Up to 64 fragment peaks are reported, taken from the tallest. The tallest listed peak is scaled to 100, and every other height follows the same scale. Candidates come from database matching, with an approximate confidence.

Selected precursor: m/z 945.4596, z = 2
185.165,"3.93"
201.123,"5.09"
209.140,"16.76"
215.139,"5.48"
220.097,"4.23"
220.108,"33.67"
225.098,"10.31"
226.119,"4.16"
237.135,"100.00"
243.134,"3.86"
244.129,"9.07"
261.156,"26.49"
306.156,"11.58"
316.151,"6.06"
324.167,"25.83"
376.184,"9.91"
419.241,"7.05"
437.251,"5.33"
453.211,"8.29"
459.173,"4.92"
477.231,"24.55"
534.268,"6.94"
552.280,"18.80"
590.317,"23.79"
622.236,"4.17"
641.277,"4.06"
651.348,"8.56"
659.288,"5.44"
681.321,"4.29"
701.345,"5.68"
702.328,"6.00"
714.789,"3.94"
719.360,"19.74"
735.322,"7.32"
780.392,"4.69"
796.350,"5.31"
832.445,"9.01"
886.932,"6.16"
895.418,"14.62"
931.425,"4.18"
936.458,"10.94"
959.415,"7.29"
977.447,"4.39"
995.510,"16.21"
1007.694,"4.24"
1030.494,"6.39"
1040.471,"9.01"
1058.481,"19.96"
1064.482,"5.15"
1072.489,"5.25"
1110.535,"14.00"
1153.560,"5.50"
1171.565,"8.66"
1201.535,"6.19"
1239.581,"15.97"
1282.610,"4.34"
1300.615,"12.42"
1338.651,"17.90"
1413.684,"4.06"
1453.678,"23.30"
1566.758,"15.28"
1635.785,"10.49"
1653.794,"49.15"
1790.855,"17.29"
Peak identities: b2 237.135 | y14 1653.794 | y2 261.156 | b3 324.167 | y4 477.231 | y5 590.317 | y12 1453.678 | b9 1058.481 | y6 719.360 | b5 552.280 | y11 1338.651 | y15 1790.855 | a2 209.140 | y8 995.510 | y10 1239.581 | y13 1566.758 | b8 895.418 | y9 1110.535 | b11 1300.615 | b3-H2O 306.156 | p-H2O++ 936.458 | y14-H2O 1635.785 | internal HS 225.098 | y3 376.184 | y2-NH3 244.129 | y7 832.445 | b9-H2O 1040.471 | b10 1171.565 | b6 651.348 | internal HSLD 453.211 | b4-H2O 419.241 | b5-H2O 534.268 | a9 1030.494 | y15-H2O++ 886.932 | internal SLD 316.151 | y6-NH3 702.328 | y6-H2O 701.345 | b10-H2O 1153.560 | internal LT 215.139 | b4 437.251 | internal SL 201.123 | internal DVED 459.173 | b7 780.392 | b11-H2O 1282.610 | b12 1413.684 | internal IE 243.134
Call: VHSLDVEDYIELTDNK (99%)
Modifications: none
Elemental formula: C82H128N20O31
Error: -0.4 ppm
Share of listed intensity explained: 85%
Cleavages seen: 14 of 15
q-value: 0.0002
Neutral mass: 1888.905 Da

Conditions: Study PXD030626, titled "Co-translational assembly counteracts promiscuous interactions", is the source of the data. Organism(s): Saccharomyces cerevisiae. Conditions of this sample: material: affinity pull-down eluate. Protease: trypsin. Instrument = Orbitrap Fusion Lumos. Charge deconvolution was applied to those fragments whose charge was readable.